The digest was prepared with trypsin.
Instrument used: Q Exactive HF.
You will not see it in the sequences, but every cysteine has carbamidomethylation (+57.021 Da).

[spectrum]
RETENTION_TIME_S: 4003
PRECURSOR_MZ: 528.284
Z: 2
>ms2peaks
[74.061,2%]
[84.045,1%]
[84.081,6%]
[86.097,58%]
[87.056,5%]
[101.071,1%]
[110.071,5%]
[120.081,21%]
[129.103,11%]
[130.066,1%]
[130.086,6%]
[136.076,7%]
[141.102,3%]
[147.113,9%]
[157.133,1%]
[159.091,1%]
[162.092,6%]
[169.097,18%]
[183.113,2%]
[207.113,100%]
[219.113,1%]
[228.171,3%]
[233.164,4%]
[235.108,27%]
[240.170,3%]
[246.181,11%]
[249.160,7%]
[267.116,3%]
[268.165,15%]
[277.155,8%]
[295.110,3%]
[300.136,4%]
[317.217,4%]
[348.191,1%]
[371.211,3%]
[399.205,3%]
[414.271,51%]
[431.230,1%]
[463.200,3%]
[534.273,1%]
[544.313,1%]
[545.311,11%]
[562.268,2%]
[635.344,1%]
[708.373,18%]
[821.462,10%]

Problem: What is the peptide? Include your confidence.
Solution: SFIYMPAVK
Certainty: 99%
Other contenders: none

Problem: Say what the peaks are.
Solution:
imm K-NH3	84.081
imm L/I	86.097
imm F	120.081
y_1-H2O	129.103
y_1-NH3	130.086
imm Y	136.076
int. PA-CO	141.102
y_1	147.113
int. PA	169.097
a_2	207.113
y_2-H2O	228.171
b_2	235.108
y_2	246.181
int. IY-CO	249.160
int. YM-CO	267.116
int. PAV	268.165
int. IY	277.155
int. YM	295.110
int. MPA	300.136
y_3	317.217
b_3	348.191
int. MPAV	399.205
y_4	414.271
int. YMPA	463.200
y_5	545.311
y_6	708.373
y_7	821.462

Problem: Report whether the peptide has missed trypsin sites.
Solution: No, none.